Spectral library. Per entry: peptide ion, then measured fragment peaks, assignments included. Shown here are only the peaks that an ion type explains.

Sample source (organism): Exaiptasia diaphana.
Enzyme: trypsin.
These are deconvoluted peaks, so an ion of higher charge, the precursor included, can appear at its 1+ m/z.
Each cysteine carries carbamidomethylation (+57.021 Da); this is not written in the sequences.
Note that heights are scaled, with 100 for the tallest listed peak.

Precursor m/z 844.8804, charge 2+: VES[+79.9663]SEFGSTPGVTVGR
```
(1460.639 4%) y14
(1362.672 3%) y14-H3PO4
(1293.640 5%) y13
(1206.603 18%) y12
(1077.569 81%) y11
(930.500 86%) y10
(906.384 8%) b9-H3PO4
(873.480 25%) y9
(805.331 4%) b8-H3PO4
(786.448 20%) y8
(718.305 8%) b7-H3PO4
(685.399 100%) y7
(661.281 16%) b6-H3PO4
(612.191 5%) b5
(594.186 4%) b5-H2O
(514.213 13%) b5-H3PO4
(432.257 32%) y4
(396.117 5%) b3
(385.173 9%) b4-H3PO4
(331.209 6%) y3
(298.140 4%) b3-H3PO4
(232.140 15%) y2
(229.118 7%) b2
(201.123 4%) a2
(175.119 3%) y1
(120.081 4%) imm. F
```
Chance of being right: 0.99

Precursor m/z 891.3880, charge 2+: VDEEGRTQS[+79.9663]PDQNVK
```
(1781.771 12%) parent
(1584.738 8%) y14-H3PO4
(1469.706 27%) y13-H3PO4
(1438.627 39%) y12
(1324.578 21%) b12-H3PO4
(1294.503 5%) b11
(1211.618 8%) y11-H3PO4
(1196.524 48%) b11-H3PO4
(984.443 80%) b9-H3PO4
(915.419 14%) b8
(787.362 7%) b7
(770.338 8%) b7-NH3
(700.365 30%) y6
(686.315 14%) b6
(554.258 9%) internal PDQNV
(488.285 17%) y4
(471.257 19%) y4-NH3
(470.274 9%) y4-H2O
(455.189 5%) internal PDQN
(360.226 15%) y3
(343.199 6%) y3-NH3
(341.147 5%) internal PDQ
(246.182 18%) y2
(245.078 5%) internal DE
(243.110 7%) internal QN
(215.104 11%) b2
(213.088 5%) internal PD
(187.108 5%) a2
(185.093 5%) internal PD-CO
(147.114 34%) y1
(130.087 17%) y1-NH3
(129.103 100%) y1-H2O
```
Chance of being right: 0.99